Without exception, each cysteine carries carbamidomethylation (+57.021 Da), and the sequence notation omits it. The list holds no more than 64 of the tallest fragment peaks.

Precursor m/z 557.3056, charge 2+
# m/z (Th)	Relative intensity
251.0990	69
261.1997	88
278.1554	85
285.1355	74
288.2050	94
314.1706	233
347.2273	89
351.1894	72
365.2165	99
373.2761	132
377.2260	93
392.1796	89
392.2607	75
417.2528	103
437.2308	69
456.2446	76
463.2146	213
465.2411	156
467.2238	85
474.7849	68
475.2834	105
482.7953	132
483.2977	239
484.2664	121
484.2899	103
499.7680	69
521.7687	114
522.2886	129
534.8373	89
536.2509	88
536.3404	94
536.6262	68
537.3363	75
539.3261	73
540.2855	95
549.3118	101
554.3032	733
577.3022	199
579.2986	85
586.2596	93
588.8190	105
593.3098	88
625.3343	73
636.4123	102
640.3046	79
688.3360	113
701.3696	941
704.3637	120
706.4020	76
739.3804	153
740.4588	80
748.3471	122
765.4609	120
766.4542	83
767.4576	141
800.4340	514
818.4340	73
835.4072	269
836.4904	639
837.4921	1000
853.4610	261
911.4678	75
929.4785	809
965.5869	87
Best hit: ALEVFHELR
Confidence: 0.99
Alternatives: -
PTMs: none; Elemental formula: C51H80N14O14; Theoretical neutral mass: 1112.5978 Da; Precursor error: -1.1 ppm; Bonds covered: 6 of 8; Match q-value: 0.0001; Precursor neutral mass: 1112.597 Da; Stretches of unproven order: A1-L2, L8-R9
What each peak is: y2 288.2050 | b3 314.1706 | y5^2 351.1894 | y3 417.2528 | y7-H2O^2 456.2446 | y7^2 465.2411 | y4 554.3032 | y5 701.3696 | y6 800.4340 | y7-H2O 911.4678 | y7 929.4785

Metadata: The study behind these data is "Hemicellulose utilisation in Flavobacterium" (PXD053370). The sample comes from Flavobacterium sp. F52. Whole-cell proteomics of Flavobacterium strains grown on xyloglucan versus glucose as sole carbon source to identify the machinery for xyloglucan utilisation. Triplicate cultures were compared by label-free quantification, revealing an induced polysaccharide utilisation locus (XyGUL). The sample: strain: DSM2064 (UW101); material: whole cells; medium: minimal A medium with glucose. Protease for the digest: trypsin. The data come from Orbitrap Fusion.